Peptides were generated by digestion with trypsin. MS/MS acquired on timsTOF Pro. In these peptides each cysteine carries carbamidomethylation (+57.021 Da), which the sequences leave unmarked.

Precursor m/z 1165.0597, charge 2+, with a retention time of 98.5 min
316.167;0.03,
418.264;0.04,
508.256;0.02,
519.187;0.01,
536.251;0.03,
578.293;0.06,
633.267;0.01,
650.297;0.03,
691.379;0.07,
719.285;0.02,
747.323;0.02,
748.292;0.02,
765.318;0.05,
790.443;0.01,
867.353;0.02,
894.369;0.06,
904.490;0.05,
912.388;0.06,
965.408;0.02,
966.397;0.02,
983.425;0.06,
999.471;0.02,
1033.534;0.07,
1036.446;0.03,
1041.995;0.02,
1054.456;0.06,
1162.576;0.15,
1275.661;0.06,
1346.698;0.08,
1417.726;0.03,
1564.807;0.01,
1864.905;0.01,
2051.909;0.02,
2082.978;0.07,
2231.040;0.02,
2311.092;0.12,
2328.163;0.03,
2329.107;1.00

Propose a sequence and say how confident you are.
VFSMANDFAAIEENVLCSALK
Probability correct: 0.99

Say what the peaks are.
y4 at 418.264, y5 at 578.293, y6 at 691.379, y7 at 790.443, y8 at 904.490, y9 at 1033.534, y10 at 1162.576, y11 at 1275.661, y12 at 1346.698, y13 at 1417.726, y14 at 1564.807, y17 at 1864.905, y19 at 2082.978, y19++ at 1041.995, b5 at 536.251, b6 at 650.297, b7 at 765.318, b8 at 912.388, b9 at 983.425, b10 at 1054.456, b3-H2O at 316.167, b6-NH3 at 633.267, b7-H2O at 747.323, b7-NH3 at 748.292, b8-H2O at 894.369, b9-H2O at 965.408, b9-NH3 at 966.397, b10-H2O at 1036.446, b19-H2O at 2051.909, a5 at 508.256, parent at 2329.107

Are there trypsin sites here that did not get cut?
None were missed.

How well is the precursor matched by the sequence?
Calculated m/z 1165.0638 implies an error of -3.5 ppm.